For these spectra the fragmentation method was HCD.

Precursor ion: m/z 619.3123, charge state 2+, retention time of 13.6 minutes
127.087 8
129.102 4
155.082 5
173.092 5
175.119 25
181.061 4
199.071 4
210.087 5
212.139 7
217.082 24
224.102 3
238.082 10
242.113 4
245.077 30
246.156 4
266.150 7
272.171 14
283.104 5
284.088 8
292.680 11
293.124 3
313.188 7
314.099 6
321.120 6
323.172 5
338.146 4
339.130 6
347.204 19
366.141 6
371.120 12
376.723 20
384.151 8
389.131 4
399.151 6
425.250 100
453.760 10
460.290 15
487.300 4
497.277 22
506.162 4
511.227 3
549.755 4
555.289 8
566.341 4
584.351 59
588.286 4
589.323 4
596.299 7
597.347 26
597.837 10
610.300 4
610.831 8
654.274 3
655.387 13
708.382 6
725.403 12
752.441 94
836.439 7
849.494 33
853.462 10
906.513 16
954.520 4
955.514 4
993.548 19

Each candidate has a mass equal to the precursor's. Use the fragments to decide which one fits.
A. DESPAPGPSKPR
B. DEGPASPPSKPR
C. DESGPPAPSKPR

C = DESGPPAPSKPR. Matched b and y ion counts: 10 for A, 9 for B and 16 for C.

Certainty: almost certain, 99%
What each peak is:
* 127.087 = int(GP-CO)
* 155.082 = int(GP)
* 175.119 = y1+
* 217.082 = a2+
* 224.102 = int(SGP-H2O)
* 242.113 = int(SGP)
* 245.077 = b2+
* 266.150 = int(PPA)
* 272.171 = y2+
* 313.188 = int(PSK)
* 314.099 = b3-H2O+
* 323.172 = int(GPPA)
* 371.120 = b4-H2O+
* 376.723 = y7++
* 389.131 = b4+
* 425.250 = y8++
* 453.760 = y9++
* 487.300 = y4+
* 497.277 = y10++
* 566.341 = y5-H2O+
* 584.351 = y5+
* 610.300 = p-H2O++
* 654.274 = b7+
* 655.387 = y6+
* 752.441 = y7+
* 849.494 = y8+
* 906.513 = y9+
* 993.548 = y10+